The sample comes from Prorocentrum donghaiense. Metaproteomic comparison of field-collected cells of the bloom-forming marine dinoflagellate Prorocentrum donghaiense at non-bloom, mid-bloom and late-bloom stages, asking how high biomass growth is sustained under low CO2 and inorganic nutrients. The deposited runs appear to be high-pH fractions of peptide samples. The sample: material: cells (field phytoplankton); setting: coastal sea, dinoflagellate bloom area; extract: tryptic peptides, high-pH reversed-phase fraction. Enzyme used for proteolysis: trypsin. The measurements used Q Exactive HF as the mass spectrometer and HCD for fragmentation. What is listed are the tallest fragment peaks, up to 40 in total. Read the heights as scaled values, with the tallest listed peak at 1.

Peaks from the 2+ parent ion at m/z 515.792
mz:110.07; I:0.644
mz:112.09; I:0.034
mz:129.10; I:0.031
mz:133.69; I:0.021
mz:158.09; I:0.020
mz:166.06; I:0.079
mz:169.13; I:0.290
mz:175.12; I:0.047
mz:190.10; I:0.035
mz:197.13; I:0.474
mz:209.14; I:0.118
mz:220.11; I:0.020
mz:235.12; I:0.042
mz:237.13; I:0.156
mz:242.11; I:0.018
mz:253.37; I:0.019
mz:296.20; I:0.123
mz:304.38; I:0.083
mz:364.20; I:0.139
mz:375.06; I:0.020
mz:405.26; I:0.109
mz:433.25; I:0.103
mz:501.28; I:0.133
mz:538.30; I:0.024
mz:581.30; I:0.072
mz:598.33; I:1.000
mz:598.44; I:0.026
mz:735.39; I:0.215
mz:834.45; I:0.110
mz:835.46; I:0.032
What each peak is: 175.12 y1 +R | 501.28 y4 +PTQ | 598.33 y5 +P | 735.39 y6 +H | 834.45 y7 +V | 197.13 b2 +PV | 296.20 b3 +V | 433.25 b4 +H | 158.09 y1-NH3 | 581.30 y5-NH3 | 169.13 a2 | 405.26 a4 | 209.14 internal-VH-CO | 235.12 internal-HP | 237.13 internal-VH | 110.07 immonium H | 112.09 immonium R-NH3
Sequence: PVVHPPTQR - secure
Chemical formula: C46H75N15O12
Theoretical neutral mass: 1029.5720 Da
Intensity explained: 87%
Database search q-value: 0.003
Measured neutral mass: 1029.569 Da
Stretches of unproven order: P1-V2, P6-Q8